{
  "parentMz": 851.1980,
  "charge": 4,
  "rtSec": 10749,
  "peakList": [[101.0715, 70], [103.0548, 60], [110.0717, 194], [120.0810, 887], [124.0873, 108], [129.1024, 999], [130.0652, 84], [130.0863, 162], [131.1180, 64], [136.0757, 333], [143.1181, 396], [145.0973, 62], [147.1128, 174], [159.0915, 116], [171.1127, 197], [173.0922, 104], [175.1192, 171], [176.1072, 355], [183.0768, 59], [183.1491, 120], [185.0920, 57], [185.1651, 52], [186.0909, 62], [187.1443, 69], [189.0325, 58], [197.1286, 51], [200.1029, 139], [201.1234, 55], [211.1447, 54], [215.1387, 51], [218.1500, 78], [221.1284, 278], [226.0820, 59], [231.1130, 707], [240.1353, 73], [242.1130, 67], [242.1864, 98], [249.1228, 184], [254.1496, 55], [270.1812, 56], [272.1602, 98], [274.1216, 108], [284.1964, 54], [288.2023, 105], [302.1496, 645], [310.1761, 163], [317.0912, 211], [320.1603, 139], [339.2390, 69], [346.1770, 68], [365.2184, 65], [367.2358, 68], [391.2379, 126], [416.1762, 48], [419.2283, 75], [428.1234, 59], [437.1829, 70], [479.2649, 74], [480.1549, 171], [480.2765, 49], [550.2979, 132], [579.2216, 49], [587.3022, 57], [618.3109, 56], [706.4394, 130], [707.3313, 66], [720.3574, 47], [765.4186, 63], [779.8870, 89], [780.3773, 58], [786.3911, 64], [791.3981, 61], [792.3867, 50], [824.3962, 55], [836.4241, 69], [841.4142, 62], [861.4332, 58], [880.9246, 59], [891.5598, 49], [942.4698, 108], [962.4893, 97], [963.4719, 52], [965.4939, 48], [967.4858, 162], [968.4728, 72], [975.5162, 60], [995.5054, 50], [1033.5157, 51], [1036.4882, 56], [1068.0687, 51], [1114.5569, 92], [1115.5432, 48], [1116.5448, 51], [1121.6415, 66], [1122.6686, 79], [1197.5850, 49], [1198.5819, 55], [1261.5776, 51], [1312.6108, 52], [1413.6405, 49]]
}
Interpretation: FTAVAQTDLKEPLKVLGITDM[Oxidation]FDSSKANFAK (prob. 90%)
Mods: oxidation on M21 | Formula: C153H245N37O48S | Calculated monoisotopic mass: 3400.7588 Da | Precursor error: +1.2 ppm | Intensity explained: 48% | Bond coverage: 14 of 30 | Organism: Homo sapiens | Precursor neutral mass: 3400.763 Da
Annotated peaks:
- 101.0715: immonium Q
- 120.0810: immonium F
- 129.1024: y1-H2O
- 130.0863: y1-NH3
- 147.1128: y1
- 201.1234: y2-NH3
- 218.1500: y2
- 221.1284: a2
- 231.1130: b2-H2O
- 240.1353: y4++
- 249.1228: b2
- 254.1496: internal TAV-H2O
- 270.1812: internal VLG
- 272.1602: internal TAV
- 284.1964: internal LGI
- 302.1496: b3-H2O
- 320.1603: b3
- 339.2390: internal PLK
- 365.2184: y3
- 416.1762: internal AQTD
- 419.2283: b4
- 479.2649: y4
- 550.2979: y5
- 765.4186: y7
- 792.3867: y15-CH4SO++
- 824.3962: y15++
- 880.9246: y16++
- 967.4858: y9
- 1114.5569: y10
- 1197.5850: y11-CH4SO
- 1198.5819: y11-CH4SO isotope
- 1261.5776: y11
- 1312.6108: y12-CH4SO

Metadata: Source organism: Homo sapiens. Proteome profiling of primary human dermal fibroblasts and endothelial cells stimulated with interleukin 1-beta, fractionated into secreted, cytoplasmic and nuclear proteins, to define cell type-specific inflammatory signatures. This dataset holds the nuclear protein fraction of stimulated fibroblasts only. Proteolysis was carried out with trypsin. The fragments were produced by HCD.